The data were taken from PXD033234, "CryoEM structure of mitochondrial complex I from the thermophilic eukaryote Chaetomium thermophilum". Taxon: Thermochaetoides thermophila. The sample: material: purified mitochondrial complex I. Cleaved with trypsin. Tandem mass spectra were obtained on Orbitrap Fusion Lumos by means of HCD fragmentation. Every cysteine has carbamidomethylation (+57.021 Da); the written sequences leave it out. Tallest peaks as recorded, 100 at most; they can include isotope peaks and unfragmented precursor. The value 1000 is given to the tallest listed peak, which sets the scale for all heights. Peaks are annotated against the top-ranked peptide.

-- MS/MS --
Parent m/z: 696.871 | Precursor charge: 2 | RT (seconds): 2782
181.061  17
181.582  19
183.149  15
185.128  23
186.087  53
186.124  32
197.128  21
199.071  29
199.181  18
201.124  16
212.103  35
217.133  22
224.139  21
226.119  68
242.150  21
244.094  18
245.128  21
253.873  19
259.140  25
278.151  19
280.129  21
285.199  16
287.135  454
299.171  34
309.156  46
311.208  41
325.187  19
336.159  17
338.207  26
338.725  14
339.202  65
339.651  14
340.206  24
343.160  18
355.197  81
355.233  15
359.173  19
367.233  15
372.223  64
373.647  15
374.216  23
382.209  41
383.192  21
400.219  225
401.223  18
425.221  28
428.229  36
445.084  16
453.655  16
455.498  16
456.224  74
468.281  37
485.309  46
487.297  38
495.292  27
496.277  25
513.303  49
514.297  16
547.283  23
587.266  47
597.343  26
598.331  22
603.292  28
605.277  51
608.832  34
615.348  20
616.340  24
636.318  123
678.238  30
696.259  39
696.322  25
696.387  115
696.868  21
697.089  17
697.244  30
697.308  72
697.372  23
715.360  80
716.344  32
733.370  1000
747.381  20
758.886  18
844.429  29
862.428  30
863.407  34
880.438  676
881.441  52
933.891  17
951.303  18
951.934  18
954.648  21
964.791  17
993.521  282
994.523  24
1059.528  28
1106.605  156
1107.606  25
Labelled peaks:
186.087 → GQ internal
212.103 → PN internal
217.133 → FP-CO internal
242.150 → QL internal
245.128 → FP internal
259.140 → a(3)
278.151 → y(2)
287.135 → b(3)
299.171 → GQL internal
309.156 → PPN internal
355.233 → QLI internal
359.173 → PNF internal
372.223 → a(4)
382.209 → b(4)-H2O
383.192 → b(4)-NH3
400.219 → b(4)
401.223 → b(4)+i
425.221 → y(3)
456.224 → FPPN internal
485.309 → a(5)
495.292 → b(5)-H2O
496.277 → b(5)-NH3
513.303 → b(5)
587.266 → PPNFM internal
636.318 → y(5)
696.868 → precursor²⁺
716.344 → y(6)-NH3
733.370 → y(6)
863.407 → y(7)-NH3
880.438 → y(7)
881.441 → y(7)+i
993.521 → y(8)
994.523 → y(8)+i
1106.605 → y(9)
1107.606 → y(9)+i
Proposed peptides:
1) TGQLIFPPNFMK	0.99
Modifications: none
Calculated mass: 1391.7271 Da
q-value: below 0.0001
From protein: Fatty acid synthase subunit alpha (CTHT_0037740, G0S866)
Protein's organism: Chaetomium thermophilum
Observed mass: 1391.727 Da
Order not shown by the fragments: T1-Q3, P8-N9, M11-K12